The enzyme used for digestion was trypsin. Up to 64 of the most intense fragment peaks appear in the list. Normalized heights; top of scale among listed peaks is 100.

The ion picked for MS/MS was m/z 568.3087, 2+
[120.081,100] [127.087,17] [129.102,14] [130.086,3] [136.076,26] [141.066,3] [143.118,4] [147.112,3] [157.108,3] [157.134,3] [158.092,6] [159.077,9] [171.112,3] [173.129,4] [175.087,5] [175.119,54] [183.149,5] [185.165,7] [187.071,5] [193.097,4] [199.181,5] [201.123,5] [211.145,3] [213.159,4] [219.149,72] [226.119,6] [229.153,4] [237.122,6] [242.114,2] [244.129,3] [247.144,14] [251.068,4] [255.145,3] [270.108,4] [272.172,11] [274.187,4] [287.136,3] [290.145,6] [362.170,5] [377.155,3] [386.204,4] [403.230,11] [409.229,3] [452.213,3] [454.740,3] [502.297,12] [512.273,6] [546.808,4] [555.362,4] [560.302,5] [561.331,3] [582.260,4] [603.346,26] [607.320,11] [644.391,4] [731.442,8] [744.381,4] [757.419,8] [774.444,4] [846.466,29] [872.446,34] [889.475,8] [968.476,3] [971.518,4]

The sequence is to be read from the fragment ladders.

The neutral mass is 1134.603 Da for the 2+ precursor at m/z 568.3087.

y ions: C-terminus first, starting mass water plus a proton (19.018):
y1 175.119: +156.101 = R
y2 290.145: +115.026 = D
y3 403.230: +113.085 = L/I
y4 502.297: +99.067 = V
y5 603.346: +101.049 = T
y6 774.444: +171.098 = K(+43.01)
y7 889.475: +115.031 = D
MH+ minus the last y ion: 246.14 = a gap consistent with F + V

With a proton (1.007) as the starting point, the b ladder from the N-terminus reads:
b2 247.144: +246.137 = a gap consistent with F + V
b3 362.170: +115.026 = D
b ion 846.466: +484.296 = an unresolved gap
How far from the last b ion to MH+ minus water? 271.13 = a gap consistent with D + R

Combined: <246.137>DK[+43.0058]TVLDR. These steps give only the mass of each gap. L is written for L/I.

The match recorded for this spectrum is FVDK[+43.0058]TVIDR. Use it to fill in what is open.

Gap 246.137 -> FV (246.137)
Its calculated mass is 1134.603 Da, and the precursor gives 1134.603.

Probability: 90%
Identified fragments:
120.08,imm(F)
157.11,y1-H2O
158.09,y1-NH3
173.13,internal TV-CO
175.12,y1
185.17,internal VI-CO
201.12,internal TV
213.16,internal VI
219.15,a2
247.14,b2
287.14,internal DK[+43.0058]
290.15,y2
362.17,b3
386.20,y3-NH3
403.23,y3
502.30,y4
603.35,y5
757.42,y6-NH3
774.44,y6
846.47,b7
872.45,y7-NH3
889.48,y7
971.52,y8-NH3